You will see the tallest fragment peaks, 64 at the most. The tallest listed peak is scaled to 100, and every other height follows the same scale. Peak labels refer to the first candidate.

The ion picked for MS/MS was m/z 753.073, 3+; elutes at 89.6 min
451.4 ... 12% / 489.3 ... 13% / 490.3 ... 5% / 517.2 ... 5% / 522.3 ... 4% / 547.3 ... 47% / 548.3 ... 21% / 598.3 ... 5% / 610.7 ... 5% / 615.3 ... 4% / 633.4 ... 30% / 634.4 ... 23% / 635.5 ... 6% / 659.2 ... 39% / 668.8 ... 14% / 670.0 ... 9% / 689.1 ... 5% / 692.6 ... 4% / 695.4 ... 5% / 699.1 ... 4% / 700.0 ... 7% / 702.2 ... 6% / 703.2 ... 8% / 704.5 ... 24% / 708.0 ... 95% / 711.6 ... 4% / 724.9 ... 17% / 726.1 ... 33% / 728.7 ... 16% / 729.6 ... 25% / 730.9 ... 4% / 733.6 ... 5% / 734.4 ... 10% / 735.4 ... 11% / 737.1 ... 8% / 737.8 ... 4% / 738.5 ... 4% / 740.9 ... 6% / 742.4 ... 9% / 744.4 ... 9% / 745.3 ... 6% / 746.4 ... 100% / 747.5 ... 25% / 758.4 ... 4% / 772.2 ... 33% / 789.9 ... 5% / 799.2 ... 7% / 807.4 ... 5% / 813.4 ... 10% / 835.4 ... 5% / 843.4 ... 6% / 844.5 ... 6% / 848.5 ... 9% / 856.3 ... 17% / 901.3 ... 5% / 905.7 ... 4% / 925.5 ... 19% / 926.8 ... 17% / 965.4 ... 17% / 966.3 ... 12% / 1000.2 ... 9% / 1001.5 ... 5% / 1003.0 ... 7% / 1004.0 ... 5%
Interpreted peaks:
ion	m/z
y4	547.3
y8	925.5
y12++	708.0
y14++	813.4
b3	633.4
b4	746.4
b5	843.4
b13++	856.3
b3-H2O	615.3
y11++ or y12-H3PO4++	659.2
y4 isotope	548.3
b4 isotope	747.5
Peptide candidates:
* (tmtpro)-QSILPPPQS(ph)PAPIPFQR | fairly confident, 90%
Modifications: a TMTpro tag on the N-terminus and phosphorylation on S9; Molecular formula: C95[13C]7H163N24[15N]2O29P; Calculated mass: 2256.1992 Da; Protein: Epidermal growth factor receptor kinase substrate 8-like protein 2 (Eps8l2, Q99K30); Protein positions: 196-212; Residues whose order the peaks leave open: Q1-I3, P6-S9, P10-I13, P14-R17

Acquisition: The sample originates from Mus musculus. Sample conditions: strain: Collaborative Cross strains (mixed in multiplex); material: kidney; treatment: fasted 6 hours; extract: Fe-NTA phosphopeptide enrichment; multiplexed samples: male and female mice of 58 Collaborative Cross strains plus pooled reference. The peptides come from proteins digested with trypsin. The experiment used CID for fragmentation. Low-resolution MS/MS; allow 0.5 m/z on fragment masses.